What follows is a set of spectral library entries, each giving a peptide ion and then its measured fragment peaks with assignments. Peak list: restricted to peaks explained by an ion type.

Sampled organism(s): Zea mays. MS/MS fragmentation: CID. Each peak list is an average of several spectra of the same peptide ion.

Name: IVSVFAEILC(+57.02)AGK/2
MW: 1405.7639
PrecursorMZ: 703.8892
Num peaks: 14
282.177 19 b3-H2O
300.186 21 b3
381.244 22 b4-H2O
387.195 8 y7-NH3++
435.196 23 y4
528.310 11 b5-H2O
548.279 27 y5
661.361 31 y6
772.397 7 y7-H2O
790.402 44 y7
861.438 75 y8
1008.508 100 y9
1107.575 15 y10
1194.603 66 y11
Confidence: very strong, 99%

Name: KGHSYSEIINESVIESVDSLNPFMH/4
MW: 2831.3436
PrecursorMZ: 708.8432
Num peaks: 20
451.712 12 b8++
531.230 92 y4
629.797 7 b11++
645.273 100 y5
664.312 30 b12-H2O++
673.309 14 b12++
713.842 84 b13-H2O++
758.355 18 y6
779.396 21 b14++
789.341 31 b7
843.909 37 b15++
845.386 36 y7
878.411 19 b16-H2O++
878.920 24 b16-H2O++ isotope
887.423 28 b16++
902.420 41 b8
960.412 91 y8
1015.511 26 b9
1129.555 6 b10
1146.505 20 y10
Confidence: very strong, 99%

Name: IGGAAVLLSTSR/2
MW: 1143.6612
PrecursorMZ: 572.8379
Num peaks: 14
227.169 9 internal-LL
228.135 8 b3
342.209 23 a5
370.201 11 b5
450.224 8 y4
516.282 8 y11++
563.303 43 y5
676.386 100 y6
695.435 10 b8
775.455 82 y7
846.490 85 y8
917.527 25 y9
974.549 25 y10
1031.570 64 y11
Confidence: very strong, 99%